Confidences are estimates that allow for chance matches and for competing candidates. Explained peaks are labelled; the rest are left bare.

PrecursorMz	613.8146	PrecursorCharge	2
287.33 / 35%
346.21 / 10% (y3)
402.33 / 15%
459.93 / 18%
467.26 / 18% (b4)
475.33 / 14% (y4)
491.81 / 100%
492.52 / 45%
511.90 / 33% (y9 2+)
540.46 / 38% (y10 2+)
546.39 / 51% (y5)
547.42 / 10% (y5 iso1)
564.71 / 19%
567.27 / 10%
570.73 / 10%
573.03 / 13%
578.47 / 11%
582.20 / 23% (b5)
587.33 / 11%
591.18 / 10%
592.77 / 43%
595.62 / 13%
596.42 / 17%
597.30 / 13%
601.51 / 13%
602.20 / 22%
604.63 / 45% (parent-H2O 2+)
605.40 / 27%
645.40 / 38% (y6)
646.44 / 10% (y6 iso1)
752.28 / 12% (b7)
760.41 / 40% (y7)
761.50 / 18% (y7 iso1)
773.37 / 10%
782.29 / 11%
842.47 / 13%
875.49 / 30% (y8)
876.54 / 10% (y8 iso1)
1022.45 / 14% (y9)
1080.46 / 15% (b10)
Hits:
1. FGFDDVAEKAK (almost certain)
Modifications: none; Formula: C56H83N13O18; Theoretical neutral mass: 1225.5979 Da; Mass error: +13.6 ppm; Bonds covered: 9 of 10

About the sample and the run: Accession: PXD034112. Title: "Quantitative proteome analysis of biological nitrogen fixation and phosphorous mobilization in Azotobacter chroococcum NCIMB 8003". The protease used was trypsin. The peptide ions were fragmented by CID; the mass spectrometer was Orbitrap Fusion. Fragment m/z values are accurate only to about 0.5.